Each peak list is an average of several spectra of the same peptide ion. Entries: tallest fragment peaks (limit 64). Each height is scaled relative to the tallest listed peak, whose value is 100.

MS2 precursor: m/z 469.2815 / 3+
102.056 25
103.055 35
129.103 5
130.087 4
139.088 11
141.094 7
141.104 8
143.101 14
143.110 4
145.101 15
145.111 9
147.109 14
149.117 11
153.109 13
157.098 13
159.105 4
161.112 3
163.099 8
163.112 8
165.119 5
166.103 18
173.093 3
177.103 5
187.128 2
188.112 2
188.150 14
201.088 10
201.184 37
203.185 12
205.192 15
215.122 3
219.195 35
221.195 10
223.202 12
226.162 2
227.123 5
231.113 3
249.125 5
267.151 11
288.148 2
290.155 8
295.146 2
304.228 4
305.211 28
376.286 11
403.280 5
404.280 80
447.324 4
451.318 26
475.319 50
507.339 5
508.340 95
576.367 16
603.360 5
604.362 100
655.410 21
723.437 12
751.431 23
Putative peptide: (itraq8)-VAEFFGK(itraq8)
Match confidence: 0.99
Calculated monoisotopic mass: 1404.8227 Da
Cleavages seen: 6 of 6
Assignments:
102.056 25 imm E
103.055 35 ?
129.103 5 ?
130.087 4 ?
139.088 11 ?
141.094 7 ?
141.104 8 ?
143.101 14 ?
143.110 4 ?
145.101 15 ?
145.111 9 ?
147.109 14 ?
149.117 11 ?
153.109 13 ?
157.098 13 ?
159.105 4 ?
161.112 3 ?
163.099 8 ?
163.112 8 ?
165.119 5 ?
166.103 18 ?
173.093 3 AE-CO internal
177.103 5 ?
187.128 2 ?
188.112 2 ?
188.150 14 ?
201.088 10 AE internal
201.184 37 ?
203.185 12 ?
205.192 15 ?
215.122 3 ?
219.195 35 ?
221.195 10 ?
223.202 12 ?
226.162 2 y1^2
227.123 5 ?
231.113 3 ?
249.125 5 ?
267.151 11 FF-CO internal
288.148 2 ?
290.155 8 ?
295.146 2 FF internal
304.228 4 ?
305.211 28 tag ion
376.286 11 a1
403.280 5 ?
404.280 80 b1
447.324 4 a2
451.318 26 y1
475.319 50 b2
507.339 5 ?
508.340 95 y2
576.367 16 a3
603.360 5 ?
604.362 100 b3
655.410 21 y3
723.437 12 a4
751.431 23 b4

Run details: Species: Escherichia coli. Method used for fragmentation: HCD.